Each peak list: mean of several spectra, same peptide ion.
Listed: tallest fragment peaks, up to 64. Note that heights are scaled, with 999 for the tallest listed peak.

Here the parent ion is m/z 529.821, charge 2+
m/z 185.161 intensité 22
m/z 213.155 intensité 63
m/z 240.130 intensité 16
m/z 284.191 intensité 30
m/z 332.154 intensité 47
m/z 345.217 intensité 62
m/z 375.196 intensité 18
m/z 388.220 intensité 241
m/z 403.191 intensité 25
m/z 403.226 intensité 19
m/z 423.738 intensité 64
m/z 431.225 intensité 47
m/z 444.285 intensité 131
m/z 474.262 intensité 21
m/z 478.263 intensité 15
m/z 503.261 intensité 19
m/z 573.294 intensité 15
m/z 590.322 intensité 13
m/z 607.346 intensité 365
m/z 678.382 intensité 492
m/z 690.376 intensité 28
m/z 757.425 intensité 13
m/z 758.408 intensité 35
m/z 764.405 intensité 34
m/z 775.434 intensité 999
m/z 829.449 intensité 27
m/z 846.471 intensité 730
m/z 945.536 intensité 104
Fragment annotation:
y3+ 345.217
y4+ 444.285
y5+ 607.346
y6+ 678.382
y7+ 775.434
y7++ 388.220
y8+ 846.471
y8++ 423.738
y9+ 945.536
b2+ 213.155
b3+ 284.191
y5-NH3+ 590.322
y7-NH3+ 758.408
y8-NH3+ 829.449
a2+ 185.161
int APA 240.130
int PAY 332.154
int APAY 403.191
int PAYV 431.225
Top candidate: LVAPAYVAVR
How sure: 99%
Not ruled out: n/a
Modified residues: none; Formula: C50H83N13O12; Backbone bonds with an ion: 7 of 9; Order not shown by the fragments: A8-R10

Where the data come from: Taxon: Zea mays. Ion dissociation was performed by CID.